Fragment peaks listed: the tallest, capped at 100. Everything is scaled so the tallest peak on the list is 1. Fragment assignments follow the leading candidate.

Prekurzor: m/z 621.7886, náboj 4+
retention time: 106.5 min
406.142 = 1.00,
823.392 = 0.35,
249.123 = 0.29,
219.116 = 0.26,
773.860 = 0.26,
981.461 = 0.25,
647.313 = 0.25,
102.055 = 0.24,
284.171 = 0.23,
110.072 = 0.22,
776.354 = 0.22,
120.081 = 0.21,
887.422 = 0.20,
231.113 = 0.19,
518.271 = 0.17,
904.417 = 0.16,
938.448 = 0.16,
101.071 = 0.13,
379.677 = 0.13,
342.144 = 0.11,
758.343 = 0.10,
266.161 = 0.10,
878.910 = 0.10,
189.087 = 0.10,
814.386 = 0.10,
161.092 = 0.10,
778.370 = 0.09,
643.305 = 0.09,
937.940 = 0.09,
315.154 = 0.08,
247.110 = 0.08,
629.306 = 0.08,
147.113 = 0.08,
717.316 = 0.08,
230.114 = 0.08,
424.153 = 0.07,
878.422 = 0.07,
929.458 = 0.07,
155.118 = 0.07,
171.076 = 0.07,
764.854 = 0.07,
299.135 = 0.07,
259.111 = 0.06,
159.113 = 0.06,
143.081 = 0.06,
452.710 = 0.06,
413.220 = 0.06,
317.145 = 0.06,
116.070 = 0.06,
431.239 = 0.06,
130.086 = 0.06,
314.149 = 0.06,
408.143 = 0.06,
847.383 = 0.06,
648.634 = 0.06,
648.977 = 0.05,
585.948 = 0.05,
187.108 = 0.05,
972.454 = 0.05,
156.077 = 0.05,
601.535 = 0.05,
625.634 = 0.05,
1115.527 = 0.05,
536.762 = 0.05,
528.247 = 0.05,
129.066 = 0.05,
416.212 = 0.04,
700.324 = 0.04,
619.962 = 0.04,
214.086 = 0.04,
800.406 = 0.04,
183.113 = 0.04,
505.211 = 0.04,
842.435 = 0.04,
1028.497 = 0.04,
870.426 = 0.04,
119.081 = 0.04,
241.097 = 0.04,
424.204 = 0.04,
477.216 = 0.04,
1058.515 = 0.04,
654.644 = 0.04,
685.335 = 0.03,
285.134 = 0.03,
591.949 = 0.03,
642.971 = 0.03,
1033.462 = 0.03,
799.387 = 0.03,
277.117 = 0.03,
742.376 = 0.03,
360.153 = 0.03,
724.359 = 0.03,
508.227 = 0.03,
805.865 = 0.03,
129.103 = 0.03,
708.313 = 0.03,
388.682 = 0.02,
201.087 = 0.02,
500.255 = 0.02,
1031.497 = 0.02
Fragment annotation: [(406.142, "b3-18"), (823.392, "y14(2+)"), (249.123, "a2"), (219.116, "int(M[+15.9949]V-28)"), (773.860, "y13(2+)"), (981.461, "y17(2+)"), (647.313, "y5"), (102.055, "a1"), (284.171, "y2"), (110.072, "H immonium"), (776.354, "y6"), (120.081, "F immonium"), (887.422, "y15(2+)"), (518.271, "y4"), (904.417, "y8"), (938.448, "y16(2+) iso1"), (101.071, "Q immonium"), (379.677, "y6-18(2+)"), (758.343, "y6-18"), (266.161, "y2-18"), (878.910, "y15-17(2+)"), (189.087, "int(ST)"), (814.386, "y14-18(2+)"), (161.092, "int(ST-28)"), (937.940, "y16(2+)"), (315.154, "y5-18(2+)"), (247.110, "int(M[+15.9949]V)"), (629.306, "y5-18"), (147.113, "y1"), (717.316, "y12(2+)"), (230.114, "int(TQ)"), (424.153, "b3"), (878.422, "y15-18(2+)"), (171.076, "int(ST-18)"), (764.854, "y13-18(2+)"), (299.135, "int(STQ-18)"), (159.113, "int(VS-28)"), (452.710, "y8(2+)"), (317.145, "int(STQ)"), (431.239, "y3"), (130.086, "y1-17"), (187.108, "int(VS)"), (972.454, "y17-18(2+)"), (625.634, "y16(3+)"), (129.066, "int(GA)"), (416.212, "int(VSTQ)"), (505.211, "b4-18"), (424.204, "y7(2+)"), (654.644, "y17(3+)"), (285.134, "int(FH)"), (591.949, "y15(3+)"), (1033.462, "y9"), (277.117, "b2"), (360.153, "b3-64"), (508.227, "y9-18(2+)"), (129.103, "y1-18"), (708.313, "y12-18(2+)"), (388.682, "y6(2+)"), (201.087, "int(AE)")]
Proposed sequence: EFM[+15.9949]VSTQVLRDEEGAEESFHK
ID confidence: 99%
Alternatives: none close
Mods: oxidation on M3
Monoisotopic mass: 2483.1275 Da
Explained intensity: 77%
Neutral mass: 2483.125 Da

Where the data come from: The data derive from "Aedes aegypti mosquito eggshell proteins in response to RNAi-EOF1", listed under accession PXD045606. The sample derives from Aedes aegypti aegypti. Sample conditions: material: eggshell from mature ovarian follicles; extract: 6 M guanidine hydrochloride extraction, gel band; time: 4 days after blood meal. The digestion used trypsin. The mass spectrometer was Q Exactive Plus.